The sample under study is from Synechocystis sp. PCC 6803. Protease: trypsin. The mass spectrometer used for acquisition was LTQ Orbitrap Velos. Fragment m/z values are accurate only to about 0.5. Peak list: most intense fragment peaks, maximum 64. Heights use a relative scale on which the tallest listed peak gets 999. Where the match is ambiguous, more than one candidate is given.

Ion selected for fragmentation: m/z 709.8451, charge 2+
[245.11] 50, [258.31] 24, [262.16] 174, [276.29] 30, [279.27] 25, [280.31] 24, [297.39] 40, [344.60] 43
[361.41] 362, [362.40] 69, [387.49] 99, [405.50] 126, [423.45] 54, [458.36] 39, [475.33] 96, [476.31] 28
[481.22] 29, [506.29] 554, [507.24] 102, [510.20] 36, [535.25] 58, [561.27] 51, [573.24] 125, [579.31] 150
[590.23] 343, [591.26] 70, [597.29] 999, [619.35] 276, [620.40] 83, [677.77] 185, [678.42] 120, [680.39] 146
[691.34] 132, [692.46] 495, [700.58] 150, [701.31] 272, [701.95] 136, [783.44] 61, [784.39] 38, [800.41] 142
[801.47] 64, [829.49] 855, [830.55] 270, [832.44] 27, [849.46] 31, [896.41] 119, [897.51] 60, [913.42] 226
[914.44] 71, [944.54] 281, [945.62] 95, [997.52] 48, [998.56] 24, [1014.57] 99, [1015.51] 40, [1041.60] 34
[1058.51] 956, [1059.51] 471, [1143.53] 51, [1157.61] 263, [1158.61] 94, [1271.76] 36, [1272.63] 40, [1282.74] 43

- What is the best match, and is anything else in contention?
  M(+15.99)NVNDPILTEEK (confidence 0.99)

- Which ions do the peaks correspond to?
  245.11 = b2-NH3+, 258.31 = y2-H2O+, 262.16 = b2+, 276.29 = y2+, 475.33 = b4+, 476.31 = b4+ iso1, 506.29 = y4+, 507.24 = y4+ iso1, 573.24 = b5-NH3+, 579.31 = y10++, 590.23 = b5+, 591.26 = b5+ iso1, 619.35 = y5+, 620.40 = y5+ iso1, 783.44 = b7-NH3+, 784.39 = b7-NH3+ iso1, 800.41 = b7+, 801.47 = b7+ iso1, 829.49 = y7+, 830.55 = y7+ iso1, 896.41 = b8-NH3+, 897.51 = b8-NH3+ iso1, 913.42 = b8+, 914.44 = b8+ iso1, 944.54 = y8+, 945.62 = y8+ iso1, 997.52 = b9-NH3+, 998.56 = b9-NH3+ iso1, 1014.57 = b9+, 1015.51 = b9+ iso1, 1041.60 = y9-NH3+, 1058.51 = y9+, 1059.51 = y9+ iso1, 1143.53 = b10+, 1157.61 = y10+, 1158.61 = y10+ iso1, 1271.76 = y11+, 1272.63 = b11+